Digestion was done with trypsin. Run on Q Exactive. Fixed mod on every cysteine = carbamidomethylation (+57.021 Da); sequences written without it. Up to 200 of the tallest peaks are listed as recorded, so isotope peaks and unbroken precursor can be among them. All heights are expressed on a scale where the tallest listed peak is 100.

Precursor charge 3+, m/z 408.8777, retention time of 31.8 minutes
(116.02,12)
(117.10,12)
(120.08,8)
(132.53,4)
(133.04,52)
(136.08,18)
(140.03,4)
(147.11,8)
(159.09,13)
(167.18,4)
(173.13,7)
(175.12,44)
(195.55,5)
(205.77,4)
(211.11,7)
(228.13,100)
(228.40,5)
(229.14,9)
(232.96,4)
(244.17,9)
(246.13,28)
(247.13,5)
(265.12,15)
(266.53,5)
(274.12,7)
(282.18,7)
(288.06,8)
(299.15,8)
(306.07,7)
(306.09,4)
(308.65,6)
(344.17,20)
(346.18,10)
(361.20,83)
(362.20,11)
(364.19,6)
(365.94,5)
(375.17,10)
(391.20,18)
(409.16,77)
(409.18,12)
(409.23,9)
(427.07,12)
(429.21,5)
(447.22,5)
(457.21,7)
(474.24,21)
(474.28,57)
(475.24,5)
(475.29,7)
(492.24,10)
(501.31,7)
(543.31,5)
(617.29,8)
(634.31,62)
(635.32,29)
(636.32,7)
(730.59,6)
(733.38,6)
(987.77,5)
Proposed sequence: VQYTVCIWR
Estimated confidence: very high, 99%
Modified residues: only the fixed ones
Calculated monoisotopic mass: 1223.6121 Da
Mass error: -0.7 ppm
Explained intensity: 69%
Bonds covered: 7 of 8
Order taken from the database: V1-Q2
Peak annotations: 133.04 imm C(cam), 136.08 imm Y, 159.09 imm W, 175.12 y(1), 211.11 b(2)-NH3, 228.13 b(2), 229.14 b(2) isotope, 246.13 CI-CO internal, 247.13 CI-CO internal isotope, 265.12 YT internal, 274.12 CI internal, 344.17 y(2)-NH3, 346.18 YTV-H2O internal, 361.20 y(2), 362.20 y(2) isotope, 364.19 YTV internal, 391.20 b(3), 474.24 b(4)-H2O, 474.28 y(3), 475.24 b(4)-H2O isotope, 475.29 y(3) isotope, 492.24 b(4), 617.29 y(4)-NH3, 634.31 y(4), 635.32 y(4) isotope, 636.32 y(4) 2nd isotope, 733.38 y(5)